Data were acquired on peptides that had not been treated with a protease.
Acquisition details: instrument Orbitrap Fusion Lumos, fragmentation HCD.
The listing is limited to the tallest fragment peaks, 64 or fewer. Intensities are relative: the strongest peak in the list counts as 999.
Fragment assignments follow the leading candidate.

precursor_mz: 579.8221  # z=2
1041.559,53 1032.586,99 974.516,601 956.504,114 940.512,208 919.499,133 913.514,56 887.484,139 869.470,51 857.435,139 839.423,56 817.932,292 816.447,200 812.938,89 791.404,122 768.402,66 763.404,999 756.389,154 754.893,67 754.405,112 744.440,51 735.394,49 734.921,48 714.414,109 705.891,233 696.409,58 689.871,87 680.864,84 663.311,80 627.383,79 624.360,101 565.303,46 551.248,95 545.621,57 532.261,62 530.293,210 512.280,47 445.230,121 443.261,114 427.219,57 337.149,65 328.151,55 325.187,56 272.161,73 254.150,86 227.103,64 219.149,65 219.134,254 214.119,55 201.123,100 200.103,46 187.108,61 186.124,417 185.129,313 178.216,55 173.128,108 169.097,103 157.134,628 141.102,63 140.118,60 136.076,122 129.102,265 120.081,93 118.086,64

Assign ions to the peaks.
{"a2": 157.134, "y10": 974.516, "b2": 185.129, "y2": 219.134, "b10": 940.512, "y8": 816.447, "y9": 887.484, "y4": 445.230, "y10-H2O": 956.504, "b8": 714.414, "y2-H2O": 201.123, "b3-H2O": 254.150, "b7": 627.383, "b3": 272.161, "y1": 118.086, "y5": 532.261, "b8-H2O": 696.409, "y4-H2O": 427.219, "b4-H2O": 325.187, "internal PET": 328.151, "b11": 1041.559, "y9-H2O": 869.470, "b11-H2O^2+": 512.280}

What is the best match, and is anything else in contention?
ALSAGKVSPETV (prob. 99%)